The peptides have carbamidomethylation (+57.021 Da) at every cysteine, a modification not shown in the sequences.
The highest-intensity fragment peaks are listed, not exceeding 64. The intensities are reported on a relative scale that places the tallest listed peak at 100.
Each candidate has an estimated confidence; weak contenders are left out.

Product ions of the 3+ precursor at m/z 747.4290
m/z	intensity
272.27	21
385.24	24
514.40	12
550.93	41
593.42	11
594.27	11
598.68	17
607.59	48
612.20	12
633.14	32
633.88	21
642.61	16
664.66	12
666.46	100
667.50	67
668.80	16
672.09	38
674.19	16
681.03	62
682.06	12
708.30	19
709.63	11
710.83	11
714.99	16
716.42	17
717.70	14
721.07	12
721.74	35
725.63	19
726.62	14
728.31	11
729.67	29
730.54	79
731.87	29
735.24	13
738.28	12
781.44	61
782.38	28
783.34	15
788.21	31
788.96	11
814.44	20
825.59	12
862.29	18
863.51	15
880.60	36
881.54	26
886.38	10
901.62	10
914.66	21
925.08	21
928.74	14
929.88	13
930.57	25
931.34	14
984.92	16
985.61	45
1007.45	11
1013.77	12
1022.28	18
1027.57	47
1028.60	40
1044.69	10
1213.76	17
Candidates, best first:
#1 TLASLRGGTNEIFVDPALIPR: 90%
Mods: none; Elemental formula: C100H166N28O30; Calculated mass: 2239.2325 Da; Mass error: +14.6 ppm; Intensity explained: 45%; Cleavages seen: 8 of 20; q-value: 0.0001; Residues whose order the peaks leave open: T1-L2, A3-E11, P16-L18, P20-R21
Fragment assignments: 272.27 [y2], 385.24 [y3], 666.46 [y6], 781.44 [y7], 880.60 [y8], 1027.57 [y9], 514.40 [y9^2], 1013.77 [y19^2], 550.93 [b11^2], 1213.76 [b12], 607.59 [b12^2], 681.03 [b13^2], 730.54 [b14^2], 788.21 [b15^2], 928.74 [b18^2], 672.09 [b13-H2O^2], 782.38 [y7+i], 881.54 [y8+i]

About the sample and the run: The sample: organism: Azotobacter chroococcum; strain: NCIMB 8003; material: cells. Enzymatic digestion was performed using trypsin. The instrument in this experiment was Orbitrap Fusion; ions were fragmented by CID. Expect fragment mass errors of up to 0.5 m/z.